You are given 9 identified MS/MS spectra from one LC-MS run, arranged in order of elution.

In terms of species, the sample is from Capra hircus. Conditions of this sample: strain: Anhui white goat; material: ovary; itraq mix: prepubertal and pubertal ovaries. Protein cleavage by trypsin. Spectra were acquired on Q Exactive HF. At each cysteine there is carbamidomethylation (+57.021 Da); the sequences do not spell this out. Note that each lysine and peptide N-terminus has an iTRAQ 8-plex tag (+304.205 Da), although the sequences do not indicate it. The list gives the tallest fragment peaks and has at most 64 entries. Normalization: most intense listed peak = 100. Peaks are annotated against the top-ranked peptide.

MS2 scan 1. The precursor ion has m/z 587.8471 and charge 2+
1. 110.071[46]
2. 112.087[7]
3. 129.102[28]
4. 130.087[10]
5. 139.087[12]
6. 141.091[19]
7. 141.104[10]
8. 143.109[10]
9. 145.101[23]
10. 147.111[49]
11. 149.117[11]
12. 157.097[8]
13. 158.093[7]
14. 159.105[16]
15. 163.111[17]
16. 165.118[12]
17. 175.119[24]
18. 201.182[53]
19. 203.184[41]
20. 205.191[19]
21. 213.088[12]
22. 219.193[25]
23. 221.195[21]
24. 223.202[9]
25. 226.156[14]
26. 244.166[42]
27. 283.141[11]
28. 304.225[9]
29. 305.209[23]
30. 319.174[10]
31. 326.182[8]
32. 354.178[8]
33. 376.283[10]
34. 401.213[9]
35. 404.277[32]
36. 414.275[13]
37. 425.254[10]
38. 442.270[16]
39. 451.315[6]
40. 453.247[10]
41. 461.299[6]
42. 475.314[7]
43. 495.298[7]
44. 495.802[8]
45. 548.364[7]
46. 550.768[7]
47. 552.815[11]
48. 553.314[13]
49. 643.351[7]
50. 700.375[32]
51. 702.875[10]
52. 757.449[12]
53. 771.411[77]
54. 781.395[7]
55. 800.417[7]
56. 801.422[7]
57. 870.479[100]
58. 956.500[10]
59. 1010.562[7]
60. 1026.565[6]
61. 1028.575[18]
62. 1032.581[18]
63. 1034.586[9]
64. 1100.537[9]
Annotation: 112.087 R-NH3 immonium | 158.093 y1-NH3 | 175.119 y1 | 283.141 int AGGP | 319.174 y3 | 376.283 a1 | 401.213 y4-NH3 | 404.277 b1 | 475.314 b2 | 643.351 y7 | 700.375 y8 | 757.449 b6 | 771.411 y9
Rank 1: VAGGPAVGSR, probability 99%
Monoisotopic mass: 1173.6773 Da; Measured neutral mass: 1173.680 Da

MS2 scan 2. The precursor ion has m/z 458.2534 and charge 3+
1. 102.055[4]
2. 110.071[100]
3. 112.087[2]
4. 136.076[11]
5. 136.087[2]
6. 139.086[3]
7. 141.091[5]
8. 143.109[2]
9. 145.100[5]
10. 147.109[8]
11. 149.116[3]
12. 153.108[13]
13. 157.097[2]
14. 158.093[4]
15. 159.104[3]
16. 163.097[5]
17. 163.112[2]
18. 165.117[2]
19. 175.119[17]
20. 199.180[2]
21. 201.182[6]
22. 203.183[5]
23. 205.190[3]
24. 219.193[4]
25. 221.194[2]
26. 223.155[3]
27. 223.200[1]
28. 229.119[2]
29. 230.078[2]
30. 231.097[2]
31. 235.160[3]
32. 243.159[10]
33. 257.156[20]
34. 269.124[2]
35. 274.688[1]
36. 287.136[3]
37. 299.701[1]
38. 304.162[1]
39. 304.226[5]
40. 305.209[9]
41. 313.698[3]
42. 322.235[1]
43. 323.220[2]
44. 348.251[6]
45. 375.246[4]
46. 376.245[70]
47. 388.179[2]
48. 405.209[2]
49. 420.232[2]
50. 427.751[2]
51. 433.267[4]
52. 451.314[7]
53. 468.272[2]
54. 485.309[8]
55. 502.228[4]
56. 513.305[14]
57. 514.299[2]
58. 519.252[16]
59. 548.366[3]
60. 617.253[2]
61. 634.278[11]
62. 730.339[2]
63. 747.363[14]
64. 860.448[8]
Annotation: 102.055 E immonium | 110.071 H immonium | 112.087 R-NH3 immonium | 158.093 y1-NH3 | 175.119 y1 | 229.119 int LD | 230.078 int DN | 231.097 int TE | 257.156 b2++ | 287.136 y2-NH3 | 304.162 y2 | 313.698 b3++ | 348.251 a1 | 376.245 b1 | 388.179 y3-NH3 | 405.209 y3 | 427.751 b5++ | 485.309 a2 | 502.228 y4-NH3 | 513.305 b2 | 519.252 y4 | 617.253 y5-NH3 | 634.278 y5 | 730.339 y6-NH3 | 747.363 y6 | 860.448 y7
Rank 1: AHLLDNTER, probability 99%
Monoisotopic mass: 1371.7413 Da; Measured neutral mass: 1371.738 Da

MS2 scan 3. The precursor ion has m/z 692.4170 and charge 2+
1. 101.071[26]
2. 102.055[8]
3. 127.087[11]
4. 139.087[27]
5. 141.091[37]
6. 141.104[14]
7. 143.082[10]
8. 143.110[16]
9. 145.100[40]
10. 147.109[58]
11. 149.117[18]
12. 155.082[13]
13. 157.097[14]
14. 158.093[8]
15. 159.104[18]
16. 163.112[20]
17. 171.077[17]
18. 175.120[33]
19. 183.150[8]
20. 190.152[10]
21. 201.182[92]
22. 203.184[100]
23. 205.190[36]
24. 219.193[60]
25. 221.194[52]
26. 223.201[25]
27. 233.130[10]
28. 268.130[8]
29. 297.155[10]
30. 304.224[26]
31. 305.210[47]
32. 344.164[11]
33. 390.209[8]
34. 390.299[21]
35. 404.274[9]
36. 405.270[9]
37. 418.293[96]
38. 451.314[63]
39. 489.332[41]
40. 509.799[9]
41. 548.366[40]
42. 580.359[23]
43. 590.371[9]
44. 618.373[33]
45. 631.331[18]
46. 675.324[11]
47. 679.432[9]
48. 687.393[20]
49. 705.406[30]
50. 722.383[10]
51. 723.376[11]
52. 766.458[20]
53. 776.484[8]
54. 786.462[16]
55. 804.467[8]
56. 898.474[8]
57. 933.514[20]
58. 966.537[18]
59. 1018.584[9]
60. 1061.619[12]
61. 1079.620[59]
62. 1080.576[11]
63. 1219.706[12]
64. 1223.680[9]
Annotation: 102.055 E immonium | 305.210 whole tag | 390.299 a1 | 418.293 b1 | 451.314 y1 | 489.332 b2 | 580.359 y2 | 618.373 b3 | 679.432 y3 | 687.393 b4-H2O | 705.406 b4 | 766.458 y4 | 776.484 a5 | 786.462 b5-H2O | 804.467 b5 | 933.514 b6 | 966.537 y6
Rank 1: LAESVEK, probability 99%
Monoisotopic mass: 1382.8231 Da; Measured neutral mass: 1382.819 Da

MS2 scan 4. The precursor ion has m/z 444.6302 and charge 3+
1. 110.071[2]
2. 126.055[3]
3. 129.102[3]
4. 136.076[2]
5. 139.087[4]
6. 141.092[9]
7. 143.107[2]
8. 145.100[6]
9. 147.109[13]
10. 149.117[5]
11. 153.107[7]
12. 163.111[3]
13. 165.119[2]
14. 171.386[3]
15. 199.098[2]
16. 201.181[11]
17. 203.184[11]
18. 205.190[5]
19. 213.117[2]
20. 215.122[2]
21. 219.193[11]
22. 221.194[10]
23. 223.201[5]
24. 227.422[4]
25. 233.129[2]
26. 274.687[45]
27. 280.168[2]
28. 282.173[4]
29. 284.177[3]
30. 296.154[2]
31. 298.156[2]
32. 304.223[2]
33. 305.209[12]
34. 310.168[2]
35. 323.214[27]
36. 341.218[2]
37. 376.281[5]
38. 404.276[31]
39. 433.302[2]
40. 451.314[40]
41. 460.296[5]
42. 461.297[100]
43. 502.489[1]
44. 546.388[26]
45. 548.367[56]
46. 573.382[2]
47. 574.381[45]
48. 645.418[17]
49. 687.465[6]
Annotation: 274.687 y2++ | 305.209 whole tag | 323.214 y3++ | 376.281 a1 | 404.276 b1 | 433.302 a2 | 451.314 y1 | 461.297 b2 | 546.388 a3 | 548.367 y2 | 574.381 b3 | 645.418 y3 | 687.465 b4
Rank 1: VGIIPPK, probability 98%
Monoisotopic mass: 1330.8798 Da; Measured neutral mass: 1330.869 Da

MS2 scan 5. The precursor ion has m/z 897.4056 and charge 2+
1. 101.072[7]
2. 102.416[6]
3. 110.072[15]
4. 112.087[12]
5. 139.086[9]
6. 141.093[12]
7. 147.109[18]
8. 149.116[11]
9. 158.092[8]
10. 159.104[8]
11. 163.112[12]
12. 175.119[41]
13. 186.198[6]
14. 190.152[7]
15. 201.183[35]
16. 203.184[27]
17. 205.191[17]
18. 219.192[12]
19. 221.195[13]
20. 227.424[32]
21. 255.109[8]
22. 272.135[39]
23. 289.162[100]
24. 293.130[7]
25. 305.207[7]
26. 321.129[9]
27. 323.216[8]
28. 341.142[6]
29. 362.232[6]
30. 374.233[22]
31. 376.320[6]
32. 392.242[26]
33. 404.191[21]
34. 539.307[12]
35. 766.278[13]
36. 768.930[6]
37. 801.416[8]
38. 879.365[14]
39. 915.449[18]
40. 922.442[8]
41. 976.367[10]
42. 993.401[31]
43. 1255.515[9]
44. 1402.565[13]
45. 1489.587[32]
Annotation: 112.087 R-NH3 immonium | 158.092 y1-NH3 | 175.119 y1 | 272.135 y2-NH3 | 289.162 y2 | 392.242 b1 | 404.191 y3 | 539.307 b2 | 766.278 y6 | 801.416 b4 | 879.365 y7 | 915.449 b5 | 976.367 y8-NH3 | 993.401 y8 | 1255.515 y10 | 1402.565 y11
Rank 1: SFFDNISCDDNR, probability 99%
Monoisotopic mass: 1792.7993 Da; Measured neutral mass: 1792.797 Da

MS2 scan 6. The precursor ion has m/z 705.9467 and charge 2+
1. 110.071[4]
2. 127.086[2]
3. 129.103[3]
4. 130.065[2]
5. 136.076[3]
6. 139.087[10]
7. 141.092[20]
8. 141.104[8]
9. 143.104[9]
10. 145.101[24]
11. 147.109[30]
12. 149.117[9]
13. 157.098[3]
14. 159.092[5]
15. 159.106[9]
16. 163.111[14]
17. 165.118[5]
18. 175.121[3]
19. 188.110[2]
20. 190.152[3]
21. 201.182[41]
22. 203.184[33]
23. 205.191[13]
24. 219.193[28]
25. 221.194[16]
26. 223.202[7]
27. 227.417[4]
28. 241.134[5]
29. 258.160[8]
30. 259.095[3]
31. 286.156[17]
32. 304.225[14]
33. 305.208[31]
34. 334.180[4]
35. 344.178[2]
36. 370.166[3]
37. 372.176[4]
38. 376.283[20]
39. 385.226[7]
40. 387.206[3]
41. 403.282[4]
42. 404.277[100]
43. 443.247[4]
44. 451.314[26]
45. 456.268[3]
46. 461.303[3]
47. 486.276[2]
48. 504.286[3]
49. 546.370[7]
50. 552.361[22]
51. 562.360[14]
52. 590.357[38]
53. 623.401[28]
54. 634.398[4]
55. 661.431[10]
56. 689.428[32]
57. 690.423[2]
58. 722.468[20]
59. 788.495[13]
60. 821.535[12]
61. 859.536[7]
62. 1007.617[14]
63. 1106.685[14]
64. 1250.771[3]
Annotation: 159.092 W immonium | 258.160 int WV-CO | 286.156 int WV | 305.208 whole tag | 376.283 a1 | 404.277 b1 | 451.314 y1 | 552.361 y2 | 562.360 a2 | 590.357 b2 | 623.401 y3 | 661.431 a3 | 689.428 b3 | 722.468 y4 | 788.495 b4 | 821.535 y5 | 859.536 b5 | 1007.617 y6
Rank 1: VWVVATK, probability 99%
Monoisotopic mass: 1409.8856 Da; Measured neutral mass: 1409.879 Da

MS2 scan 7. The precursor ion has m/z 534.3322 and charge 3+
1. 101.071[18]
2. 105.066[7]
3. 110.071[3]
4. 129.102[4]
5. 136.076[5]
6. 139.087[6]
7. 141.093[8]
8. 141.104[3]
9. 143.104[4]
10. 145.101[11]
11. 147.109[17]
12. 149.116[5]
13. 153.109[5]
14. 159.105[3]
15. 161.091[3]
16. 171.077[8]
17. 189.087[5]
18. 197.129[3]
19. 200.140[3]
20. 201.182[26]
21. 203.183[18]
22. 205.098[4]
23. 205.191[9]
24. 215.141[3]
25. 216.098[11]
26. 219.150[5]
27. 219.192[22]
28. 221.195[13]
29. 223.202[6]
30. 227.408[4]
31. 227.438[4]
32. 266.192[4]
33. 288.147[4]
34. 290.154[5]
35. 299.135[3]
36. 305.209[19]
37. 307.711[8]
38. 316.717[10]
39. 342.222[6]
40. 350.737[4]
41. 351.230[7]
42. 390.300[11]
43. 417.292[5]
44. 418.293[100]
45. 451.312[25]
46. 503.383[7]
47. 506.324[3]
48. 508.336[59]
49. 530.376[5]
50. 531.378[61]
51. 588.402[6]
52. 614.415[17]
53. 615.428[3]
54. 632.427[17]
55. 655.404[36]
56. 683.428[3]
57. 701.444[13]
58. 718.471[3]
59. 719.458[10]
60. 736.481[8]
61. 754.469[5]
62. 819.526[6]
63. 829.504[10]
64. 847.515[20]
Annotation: 101.071 Q immonium | 161.091 int TS-CO | 171.077 int TS-H2O | 189.087 int TS | 205.098 int FG | 216.098 int SQ | 305.209 whole tag | 390.300 a1 | 418.293 b1 | 451.312 y1 | 503.383 a2 | 508.336 y2 | 531.378 b2 | 614.415 b3-H2O | 632.427 b3 | 655.404 y3 | 701.444 b4-H2O | 719.458 b4 | 754.469 y4 | 829.504 b5-H2O | 847.515 b5
Rank 1: LITSQVFGK, probability 99%
Monoisotopic mass: 1599.9810 Da; Measured neutral mass: 1599.975 Da

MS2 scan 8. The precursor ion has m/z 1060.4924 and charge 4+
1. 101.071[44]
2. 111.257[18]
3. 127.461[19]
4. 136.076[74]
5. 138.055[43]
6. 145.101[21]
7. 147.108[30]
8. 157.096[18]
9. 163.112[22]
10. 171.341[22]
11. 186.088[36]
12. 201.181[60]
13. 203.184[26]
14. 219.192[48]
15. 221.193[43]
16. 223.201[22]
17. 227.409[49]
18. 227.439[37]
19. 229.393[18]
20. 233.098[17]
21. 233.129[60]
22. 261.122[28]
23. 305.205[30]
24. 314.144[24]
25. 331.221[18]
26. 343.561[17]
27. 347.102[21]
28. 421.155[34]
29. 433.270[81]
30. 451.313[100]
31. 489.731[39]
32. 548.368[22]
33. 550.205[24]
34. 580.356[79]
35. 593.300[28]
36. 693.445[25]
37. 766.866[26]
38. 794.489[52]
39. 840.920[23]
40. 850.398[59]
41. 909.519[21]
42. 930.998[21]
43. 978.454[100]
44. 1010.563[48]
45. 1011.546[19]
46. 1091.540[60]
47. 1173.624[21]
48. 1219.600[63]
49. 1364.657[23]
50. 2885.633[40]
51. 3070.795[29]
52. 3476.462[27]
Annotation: 101.071 Q immonium | 136.076 Y immonium | 186.088 int QG | 233.129 int PY-CO | 261.122 int PY | 314.144 int QGQ | 347.102 int CEG | 421.155 int PYC | 433.270 b1 | 451.313 y1 | 580.356 y2 | 593.300 b2 | 693.445 y3 | 794.489 y4 | 850.398 b4 | 909.519 y5 | 978.454 b5 | 1010.563 y6 | 1091.540 b6 | 1173.624 y7 | 1219.600 b7
Rank 1: QCEQQLQGQQFYSLEGAPYCEGCYTDTLEK, probability 90%
Monoisotopic mass: 4237.9492 Da; Measured neutral mass: 4237.940 Da

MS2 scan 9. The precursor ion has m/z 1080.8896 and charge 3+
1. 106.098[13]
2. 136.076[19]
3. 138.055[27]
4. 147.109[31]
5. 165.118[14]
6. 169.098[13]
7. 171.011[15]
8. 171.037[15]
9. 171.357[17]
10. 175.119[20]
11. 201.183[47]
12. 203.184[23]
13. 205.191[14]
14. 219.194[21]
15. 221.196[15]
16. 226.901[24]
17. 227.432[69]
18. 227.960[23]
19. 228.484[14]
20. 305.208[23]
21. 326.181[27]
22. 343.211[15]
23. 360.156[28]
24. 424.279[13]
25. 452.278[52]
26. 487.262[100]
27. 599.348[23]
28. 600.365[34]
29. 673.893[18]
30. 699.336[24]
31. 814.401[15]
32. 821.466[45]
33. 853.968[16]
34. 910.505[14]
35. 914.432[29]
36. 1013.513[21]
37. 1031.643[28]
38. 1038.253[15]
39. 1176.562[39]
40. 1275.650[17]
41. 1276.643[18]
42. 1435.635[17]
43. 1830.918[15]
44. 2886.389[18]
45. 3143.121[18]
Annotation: 136.076 Y immonium | 169.098 int PA | 175.119 y1 | 326.181 y3-NH3 | 343.211 y3 | 360.156 int PFD | 424.279 a1 | 452.278 b1 | 487.262 y5 | 599.348 b2 | 600.365 b5++ | 673.893 b6++ | 699.336 y7 | 914.432 y9 | 1013.513 y10 | 1031.643 b3 | 1176.562 y11 | 1275.650 y12 | 1276.643 y12 isotope
Rank 1: FFKPAM(+15.99)PFDLM(+15.99)VYVTNPDGSPAR, probability 99%
Monoisotopic mass: 3239.6609 Da; Measured neutral mass: 3239.647 Da